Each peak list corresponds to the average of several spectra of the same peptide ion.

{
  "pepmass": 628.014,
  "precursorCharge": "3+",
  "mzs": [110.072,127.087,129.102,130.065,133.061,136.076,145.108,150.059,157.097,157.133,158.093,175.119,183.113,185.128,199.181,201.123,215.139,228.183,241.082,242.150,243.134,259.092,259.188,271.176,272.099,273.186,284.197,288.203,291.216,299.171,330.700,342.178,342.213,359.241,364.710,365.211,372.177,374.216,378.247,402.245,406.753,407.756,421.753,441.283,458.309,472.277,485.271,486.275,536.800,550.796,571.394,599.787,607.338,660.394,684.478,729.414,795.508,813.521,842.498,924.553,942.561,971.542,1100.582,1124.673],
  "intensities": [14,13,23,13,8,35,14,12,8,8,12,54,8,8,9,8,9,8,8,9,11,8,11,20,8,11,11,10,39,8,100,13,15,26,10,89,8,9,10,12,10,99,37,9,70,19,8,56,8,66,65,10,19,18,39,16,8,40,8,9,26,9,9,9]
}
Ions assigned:
mz,ion
145.108,tag ion
157.133,int AI-CO
158.093,y1-NH3
175.119,y1
185.128,int AI
215.139,int LE-CO
241.082,int EE-H2O
243.134,int LE
259.092,int EE
271.176,y2-NH3
273.186,b2++
284.197,int IVA
288.203,y2
330.700,b3++
342.213,y3-NH3
359.241,y3
365.211,b4-H3PO4++
372.177,int LEE
421.753,b5-H3PO4++
441.283,y4-NH3
458.309,y4
486.275,b6-H3PO4++
550.796,b7-H3PO4++
571.394,y5
599.787,b7++
607.338,b8-H3PO4++
660.394,b3
684.478,y6
729.414,b4-H3PO4
795.508,y7-H2O
813.521,y7
842.498,b5-H3PO4
924.553,y8-H2O
942.561,y8
971.542,b6-H3PO4
1100.582,b7-H3PO4
1124.673,y10-H3PO4
Sequence: [iTRAQ4plex]-K[iTRAQ4plex]QDS[Phospho]LEELIVAIR
How sure: very high
Mods: an iTRAQ 4-plex tag on the N-terminus, an iTRAQ 4-plex tag on K1 and phosphorylation on S4
Monoisotopic mass: 1881.0216 Da
Order not fixed by the main ion series: K1-Q2, S4-L5

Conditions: The sample derives from Plasmodium falciparum. Fragmentation | HCD.